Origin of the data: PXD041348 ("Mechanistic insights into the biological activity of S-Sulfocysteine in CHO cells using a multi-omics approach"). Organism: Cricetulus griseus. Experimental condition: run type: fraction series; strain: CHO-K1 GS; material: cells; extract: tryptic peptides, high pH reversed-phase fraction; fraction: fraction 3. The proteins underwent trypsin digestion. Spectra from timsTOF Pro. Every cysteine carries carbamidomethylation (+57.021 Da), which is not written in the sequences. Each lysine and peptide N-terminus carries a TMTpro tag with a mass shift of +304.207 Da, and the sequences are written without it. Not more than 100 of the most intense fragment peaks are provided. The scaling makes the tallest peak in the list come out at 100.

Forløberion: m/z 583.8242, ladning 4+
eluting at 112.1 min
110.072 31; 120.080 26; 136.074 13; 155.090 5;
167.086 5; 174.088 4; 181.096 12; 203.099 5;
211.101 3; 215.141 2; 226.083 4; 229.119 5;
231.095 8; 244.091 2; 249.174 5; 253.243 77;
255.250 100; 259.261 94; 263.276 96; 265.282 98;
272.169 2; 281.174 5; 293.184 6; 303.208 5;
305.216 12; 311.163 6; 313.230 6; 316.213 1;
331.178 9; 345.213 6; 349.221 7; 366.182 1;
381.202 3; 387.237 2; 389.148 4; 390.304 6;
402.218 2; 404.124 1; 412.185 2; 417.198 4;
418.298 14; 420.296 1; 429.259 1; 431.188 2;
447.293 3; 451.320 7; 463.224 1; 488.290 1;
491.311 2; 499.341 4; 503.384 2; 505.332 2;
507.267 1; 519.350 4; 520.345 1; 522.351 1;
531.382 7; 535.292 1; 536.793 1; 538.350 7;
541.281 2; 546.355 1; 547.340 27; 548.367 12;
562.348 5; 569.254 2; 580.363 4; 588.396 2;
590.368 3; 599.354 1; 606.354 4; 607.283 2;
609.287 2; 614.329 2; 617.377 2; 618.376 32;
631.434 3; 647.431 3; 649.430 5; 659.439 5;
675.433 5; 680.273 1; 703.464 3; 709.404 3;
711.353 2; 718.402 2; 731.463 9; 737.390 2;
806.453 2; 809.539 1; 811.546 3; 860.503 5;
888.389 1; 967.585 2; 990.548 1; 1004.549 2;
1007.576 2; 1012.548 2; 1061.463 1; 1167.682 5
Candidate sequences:
- LEALELNECVAHTPK, 0.99
Elemental formula: C90[13C]14H172N22[15N]4O31S | Calculated mass: 2331.2754 Da | Matched intensity: 18% | Backbone bonds with an ion: 8 of 14 | Protein match: Glutathione S-transferase omega (Gsto1, A0A9J7FQF3) | Measured neutral mass: 2331.268 Da
Assignments: 451.320 [y1]; 548.367 [y2]; 429.259 [y5 2+]; 418.298 [b1]; 547.340 [b2]; 618.376 [b3]; 731.463 [b4]; 860.503 [b5]; 316.213 [y3-H2O 2+]; 614.329 [y8-H2O 2+]; 390.304 [a1]; 519.350 [a2]; 703.464 [a4]; 110.072 [immonium H]; 305.216 [tag ion]
Likely co-fragmented peptide: ISGLGLTPEEK (3+, m/z 584.68): 505.332 [b2]; 562.348 [b3]; 580.363 [y2]; 675.433 [b4]; 709.404 [y3]; 806.453 [y4]